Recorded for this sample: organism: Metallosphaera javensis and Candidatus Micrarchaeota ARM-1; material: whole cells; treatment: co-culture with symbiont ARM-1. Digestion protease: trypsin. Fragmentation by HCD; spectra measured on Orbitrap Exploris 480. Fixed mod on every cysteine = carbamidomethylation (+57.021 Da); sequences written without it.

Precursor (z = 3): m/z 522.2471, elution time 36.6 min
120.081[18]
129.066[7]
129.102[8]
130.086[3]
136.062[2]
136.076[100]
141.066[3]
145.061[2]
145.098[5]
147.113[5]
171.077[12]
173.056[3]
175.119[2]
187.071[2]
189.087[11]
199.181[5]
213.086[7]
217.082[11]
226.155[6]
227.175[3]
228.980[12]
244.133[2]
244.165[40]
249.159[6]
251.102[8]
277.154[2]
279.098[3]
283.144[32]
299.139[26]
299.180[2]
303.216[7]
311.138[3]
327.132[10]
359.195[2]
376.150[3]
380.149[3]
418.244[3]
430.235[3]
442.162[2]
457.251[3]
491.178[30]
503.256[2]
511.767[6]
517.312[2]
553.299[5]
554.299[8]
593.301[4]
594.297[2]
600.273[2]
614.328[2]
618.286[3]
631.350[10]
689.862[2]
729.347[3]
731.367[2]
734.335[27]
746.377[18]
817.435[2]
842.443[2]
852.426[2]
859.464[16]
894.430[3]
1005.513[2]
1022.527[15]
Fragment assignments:
mz,ion
129.102,y1-H2O
130.086,y1-NH3
136.076,Y immonium
147.113,y1
189.087,a2
217.082,b2
249.159,internal YL-CO
251.102,internal DY-CO
277.154,internal YL
279.098,internal DY
299.139,internal YY-CO
303.216,y2
327.132,internal YY
380.149,b3
418.244,y3
430.235,y7^2+
442.162,internal DYY
503.256,y8-NH3^2+
511.767,y8^2+
517.312,y4
593.301,y9^2+
614.328,y5-NH3
631.350,y5
729.347,y6-NH3
746.377,y6
842.443,y7-NH3
859.464,y7
1005.513,y8-NH3
1022.527,y8
Putative peptide: TDYYYLDNVDRK (confidence 0.99)
Mods: none; Formula: C70H101N17O24; Monoisotopic mass: 1563.7205 Da; Precursor mass error: -0.7 ppm; Explained intensity: 53%; Cleavages seen: 10 of 11; Precursor neutral mass: 1563.719 Da; Stretches of unproven order: T1-D2